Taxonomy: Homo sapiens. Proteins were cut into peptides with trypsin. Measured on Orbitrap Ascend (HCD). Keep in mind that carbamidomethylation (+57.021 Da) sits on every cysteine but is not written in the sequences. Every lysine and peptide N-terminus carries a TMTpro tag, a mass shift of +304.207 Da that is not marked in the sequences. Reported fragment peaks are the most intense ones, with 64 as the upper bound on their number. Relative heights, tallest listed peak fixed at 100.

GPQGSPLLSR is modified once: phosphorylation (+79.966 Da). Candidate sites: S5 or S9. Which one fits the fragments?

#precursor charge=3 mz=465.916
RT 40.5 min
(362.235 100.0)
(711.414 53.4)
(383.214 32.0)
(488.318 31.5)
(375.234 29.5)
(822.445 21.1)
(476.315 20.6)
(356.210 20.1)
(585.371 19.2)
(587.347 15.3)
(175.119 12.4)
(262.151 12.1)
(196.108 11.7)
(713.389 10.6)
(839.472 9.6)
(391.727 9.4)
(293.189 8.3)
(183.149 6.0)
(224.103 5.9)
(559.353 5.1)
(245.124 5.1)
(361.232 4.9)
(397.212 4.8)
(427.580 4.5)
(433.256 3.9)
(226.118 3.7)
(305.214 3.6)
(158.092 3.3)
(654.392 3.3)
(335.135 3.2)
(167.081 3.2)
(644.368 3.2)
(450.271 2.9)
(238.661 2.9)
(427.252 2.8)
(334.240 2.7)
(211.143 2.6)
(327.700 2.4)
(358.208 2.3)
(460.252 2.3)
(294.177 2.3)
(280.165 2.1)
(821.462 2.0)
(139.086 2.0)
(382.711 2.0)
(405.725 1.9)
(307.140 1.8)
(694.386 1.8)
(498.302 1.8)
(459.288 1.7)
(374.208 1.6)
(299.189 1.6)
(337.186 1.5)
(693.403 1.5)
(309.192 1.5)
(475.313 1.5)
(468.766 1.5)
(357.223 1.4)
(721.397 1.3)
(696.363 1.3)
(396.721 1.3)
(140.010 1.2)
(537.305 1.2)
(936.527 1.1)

The modification is assigned to S5: GPQGS(ph)PLLSR. Compatible with y(3) at 375.234, y(4) at 488.318 and y(5) at 585.371: S5. Not compatible: S9.

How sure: high
Peak labels:
158.092: y(1)-NH3
175.119: y(1)
183.149: internal-PL-CO
211.143: internal-PL
226.118: internal-PQ
245.124: y(2)-NH3
262.151: y(2)
293.189: y(5)²⁺
305.214: tag ion
327.700: y(6)-H3PO4²⁺
334.240: a(1)
356.210: y(7)-H3PO4²⁺
357.223: y(3)-H2O
358.208: y(3)-NH3
362.235: b(1)
375.234: y(3)
433.256: prec-H3PO4³⁺
459.288: b(2)
468.766: y(9)-H3PO4²⁺
488.318: y(4)
559.353: a(3)
585.371: y(5)
587.347: b(3)
644.368: b(4)
654.392: y(6)-H3PO4
711.414: y(7)-H3PO4
713.389: b(5)-H3PO4
839.472: y(8)-H3PO4
936.527: y(9)-H3PO4